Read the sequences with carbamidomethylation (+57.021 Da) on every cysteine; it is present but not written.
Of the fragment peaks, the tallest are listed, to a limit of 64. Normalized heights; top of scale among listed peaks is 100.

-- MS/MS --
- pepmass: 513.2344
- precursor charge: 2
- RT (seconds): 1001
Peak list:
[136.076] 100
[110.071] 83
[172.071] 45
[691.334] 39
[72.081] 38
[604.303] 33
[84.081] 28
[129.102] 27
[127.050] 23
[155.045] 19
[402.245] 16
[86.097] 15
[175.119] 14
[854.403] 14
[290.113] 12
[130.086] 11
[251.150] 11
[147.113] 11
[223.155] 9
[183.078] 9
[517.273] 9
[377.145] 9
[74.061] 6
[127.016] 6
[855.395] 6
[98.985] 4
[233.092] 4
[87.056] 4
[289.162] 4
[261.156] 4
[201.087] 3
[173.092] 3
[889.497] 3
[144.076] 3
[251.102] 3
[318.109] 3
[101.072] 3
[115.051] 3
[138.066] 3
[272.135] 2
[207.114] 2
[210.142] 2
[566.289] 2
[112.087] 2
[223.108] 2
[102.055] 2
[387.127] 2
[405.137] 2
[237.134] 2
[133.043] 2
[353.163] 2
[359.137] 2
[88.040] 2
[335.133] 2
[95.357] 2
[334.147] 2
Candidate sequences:
1. GNYSSDLNR, almost certain
Mods: none; Elemental formula: C41H64N14O17; Theoretical neutral mass: 1024.4574 Da; Precursor error: -3.1 ppm; Share of listed intensity explained: 50%; Backbone bonds with an ion: 7 of 8; Protein: Long-chain fatty acid transport protein (fadL, Q8XCN6); Location: 262-270; Species: Escherichia coli; Observed mass: 1024.454 Da
Peak identities:
86.097  imm(L/I)
87.056  imm(N)
88.040  imm(D)
112.087  imm(R-NH3)
136.076  imm(Y)
144.076  a2
155.045  b2-NH3
172.071  b2
175.119  y1
223.108  internal YS-CO
233.092  internal YS-H2O
251.102  internal YS
272.135  y2-NH3
289.162  y2
318.109  b3-NH3
335.133  b3
402.245  y3
405.137  b4-NH3
517.273  y4
604.303  y5
691.334  y6
854.403  y7

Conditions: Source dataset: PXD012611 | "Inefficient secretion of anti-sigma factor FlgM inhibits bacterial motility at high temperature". The sample comes from Escherichia coli. Sample conditions: run type: fraction series; material: cells; pool: peptides of all growth temperatures (37°C and 42°C); extract: high pH reversed-phase peptide fraction. The peptides result from digestion with trypsin. Instrument of acquisition: Q Exactive.